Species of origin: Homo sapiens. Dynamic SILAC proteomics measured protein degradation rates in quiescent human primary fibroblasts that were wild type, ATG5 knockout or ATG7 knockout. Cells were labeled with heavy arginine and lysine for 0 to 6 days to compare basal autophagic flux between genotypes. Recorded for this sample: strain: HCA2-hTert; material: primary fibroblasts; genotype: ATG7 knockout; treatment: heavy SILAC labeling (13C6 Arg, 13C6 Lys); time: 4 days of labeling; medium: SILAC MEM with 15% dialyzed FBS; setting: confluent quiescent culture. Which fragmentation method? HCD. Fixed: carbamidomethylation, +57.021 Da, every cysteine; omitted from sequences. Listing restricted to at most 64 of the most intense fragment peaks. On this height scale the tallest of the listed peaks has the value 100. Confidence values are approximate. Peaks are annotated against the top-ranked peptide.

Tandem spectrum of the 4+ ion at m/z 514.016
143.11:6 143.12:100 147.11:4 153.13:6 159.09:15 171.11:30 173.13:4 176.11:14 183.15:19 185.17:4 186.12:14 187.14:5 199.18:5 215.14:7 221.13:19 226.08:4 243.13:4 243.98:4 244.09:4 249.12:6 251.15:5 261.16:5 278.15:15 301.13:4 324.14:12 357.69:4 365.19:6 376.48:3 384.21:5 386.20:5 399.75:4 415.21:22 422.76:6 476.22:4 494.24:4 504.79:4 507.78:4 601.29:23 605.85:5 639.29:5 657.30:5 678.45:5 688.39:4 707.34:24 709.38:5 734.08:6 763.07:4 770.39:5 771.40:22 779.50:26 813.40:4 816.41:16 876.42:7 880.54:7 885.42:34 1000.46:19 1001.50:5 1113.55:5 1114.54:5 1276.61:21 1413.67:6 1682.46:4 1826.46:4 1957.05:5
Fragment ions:
147.11  y1 +K
278.15  y2 +M
415.21  y3 +H
601.29  y4 +W
357.69  y5^2 +L
771.40  y6 +G
386.20  y6^2
1000.46  y8 +ND
1113.55  y9 +L
1276.61  y10 +Y
1413.67  y11 +H
707.34  y11^2
885.42  y14^2 +ENI
171.11  b2 +IG
876.42  y14-H2O^2
143.12  a2
215.14  internal-IE-CO
226.08  internal-EN-H2O
243.13  internal-IE
244.09  internal-EN
251.15  internal-IH
301.13  internal-HY
324.14  internal-WH
365.19  internal-NIH
494.24  internal-ENIH
159.09  Imm-W
Matches:
1. IGIENIHYLNDGLWHMK	0.99
Mods: none | Elemental formula: C94H141N25O25S | Calculated mass: 2052.0251 Da | Matched intensity: 61% | Cleavages seen: 12 of 16 | Measured neutral mass: 2052.035 Da | Order not fixed by the main ion series: I1-G2, E4-I6, N10-D11